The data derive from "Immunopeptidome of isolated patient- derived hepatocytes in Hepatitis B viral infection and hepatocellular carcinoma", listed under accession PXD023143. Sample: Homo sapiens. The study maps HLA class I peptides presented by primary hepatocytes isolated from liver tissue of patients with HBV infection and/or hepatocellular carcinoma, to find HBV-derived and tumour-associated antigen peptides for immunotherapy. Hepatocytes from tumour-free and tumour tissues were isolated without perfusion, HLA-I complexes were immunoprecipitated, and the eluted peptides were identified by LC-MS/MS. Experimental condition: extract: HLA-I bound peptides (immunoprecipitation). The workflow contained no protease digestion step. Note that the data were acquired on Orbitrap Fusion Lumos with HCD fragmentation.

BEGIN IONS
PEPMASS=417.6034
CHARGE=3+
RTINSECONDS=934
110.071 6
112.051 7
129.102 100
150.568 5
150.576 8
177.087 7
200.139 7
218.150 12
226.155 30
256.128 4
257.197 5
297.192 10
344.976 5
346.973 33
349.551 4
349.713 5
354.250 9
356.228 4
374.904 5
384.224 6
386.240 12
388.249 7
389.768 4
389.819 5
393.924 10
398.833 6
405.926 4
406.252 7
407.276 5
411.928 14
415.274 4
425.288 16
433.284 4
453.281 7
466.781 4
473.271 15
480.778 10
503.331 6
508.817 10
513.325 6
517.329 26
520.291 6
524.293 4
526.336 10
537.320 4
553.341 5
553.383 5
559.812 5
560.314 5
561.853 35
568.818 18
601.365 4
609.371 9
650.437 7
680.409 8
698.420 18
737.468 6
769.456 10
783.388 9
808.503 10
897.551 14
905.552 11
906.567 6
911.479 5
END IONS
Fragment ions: 200.139 (y2-H2O); 218.150 (y2); 226.155 (b2); 256.128 (int SPA); 297.192 (int KAP); 349.713 (y7^2); 354.250 (b3); 374.904 (y11^3); 384.224 (int APKS); 386.240 (y4); 389.768 (b7^2); 411.928 (precursor-NH3^3); 425.288 (int PKKA); 433.284 (b8^2); 473.271 (y5); 508.817 (b10-NH3^2); 513.325 (y10^2); 517.329 (b10^2); 553.341 (y11-NH3^2); 553.383 (b5); 561.853 (y11^2); 601.365 (y6); 609.371 (int PKSPAK); 650.437 (b6); 680.409 (y7-H2O); 698.420 (y7); 769.456 (y8); 897.551 (y9)
Candidates: {"KPKKAPKSPAKA": 0.99}
Mods: none
Formula: C57H103N17O14
Calculated mass: 1249.7870 Da
Precursor mass error: +1.1 ppm
Matched intensity: 46%
Protein's organism: Homo sapiens